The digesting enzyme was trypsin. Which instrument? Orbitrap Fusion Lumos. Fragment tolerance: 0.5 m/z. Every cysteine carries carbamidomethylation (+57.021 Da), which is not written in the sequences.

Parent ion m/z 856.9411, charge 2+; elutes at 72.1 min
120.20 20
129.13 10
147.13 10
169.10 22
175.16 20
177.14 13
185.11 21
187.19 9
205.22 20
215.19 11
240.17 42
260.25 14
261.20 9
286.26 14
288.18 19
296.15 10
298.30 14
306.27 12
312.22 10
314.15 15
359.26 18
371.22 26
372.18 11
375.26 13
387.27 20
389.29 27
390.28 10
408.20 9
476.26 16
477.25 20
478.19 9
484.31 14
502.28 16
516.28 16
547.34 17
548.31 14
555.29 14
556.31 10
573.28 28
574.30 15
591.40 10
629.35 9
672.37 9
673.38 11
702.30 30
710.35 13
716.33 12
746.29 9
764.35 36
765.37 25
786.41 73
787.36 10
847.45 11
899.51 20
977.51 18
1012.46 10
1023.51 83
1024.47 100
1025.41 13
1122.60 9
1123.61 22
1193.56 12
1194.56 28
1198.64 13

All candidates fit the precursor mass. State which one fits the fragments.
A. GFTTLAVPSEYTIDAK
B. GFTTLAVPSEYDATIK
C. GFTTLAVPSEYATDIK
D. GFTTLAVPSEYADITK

C
b and y ions matched: 10 for A, 11 for B, 13 for C and 11 for D.

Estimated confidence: 0.99
Assignments: 147.13 -> y1, 260.25 -> y2, 375.26 -> y3, 476.26 -> y4, 547.34 -> y5, 710.35 -> y6, 1023.51 -> y9, 1122.60 -> y10, 1193.56 -> y11, 205.22 -> b2, 306.27 -> b3, 591.40 -> b6, 129.13 -> y1-H2O, 187.19 -> b2-H2O, 288.18 -> b3-H2O, 389.29 -> b4-H2O, 502.28 -> b5-H2O, 573.28 -> b6-H2O, 672.37 -> b7-H2O, 177.14 -> a2, 120.20 -> imm F, 390.28 -> b4-H2O iso1